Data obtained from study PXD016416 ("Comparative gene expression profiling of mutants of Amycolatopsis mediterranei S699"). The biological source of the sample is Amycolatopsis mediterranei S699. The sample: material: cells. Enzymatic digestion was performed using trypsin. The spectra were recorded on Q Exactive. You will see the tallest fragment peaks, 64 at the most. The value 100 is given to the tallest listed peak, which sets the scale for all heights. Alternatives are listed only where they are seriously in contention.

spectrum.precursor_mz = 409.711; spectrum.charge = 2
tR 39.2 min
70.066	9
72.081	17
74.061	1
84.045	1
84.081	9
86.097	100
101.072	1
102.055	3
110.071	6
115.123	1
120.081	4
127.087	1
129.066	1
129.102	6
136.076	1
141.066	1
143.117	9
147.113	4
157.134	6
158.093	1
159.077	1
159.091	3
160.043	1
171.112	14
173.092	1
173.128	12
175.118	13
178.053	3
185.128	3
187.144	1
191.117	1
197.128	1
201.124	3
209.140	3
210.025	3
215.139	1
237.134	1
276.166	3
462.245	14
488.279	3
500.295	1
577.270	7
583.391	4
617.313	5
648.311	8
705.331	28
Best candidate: LGADWTR
Assignment confidence: very high
Close rivals: none found
Modifications: none
Formula: C36H55N11O11
Calculated monoisotopic mass: 817.4083 Da
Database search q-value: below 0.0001
Source protein: Putative pterin-4-alpha-carbinolamine dehydratase (RAM_41320, A0A9R0P5W0)
Protein's organism: Amycolatopsis mediterranei
Measured neutral mass: 817.407 Da
Ion assignments:
74.061: imm. T
86.097: imm. L/I
101.072: internal-GA-CO
129.066: internal-GA
143.117: a2
158.093: y1-NH3
159.091: imm. W
171.112: b2
175.118: y1
276.166: y2
462.245: y3
577.270: y4
648.311: y5
705.331: y6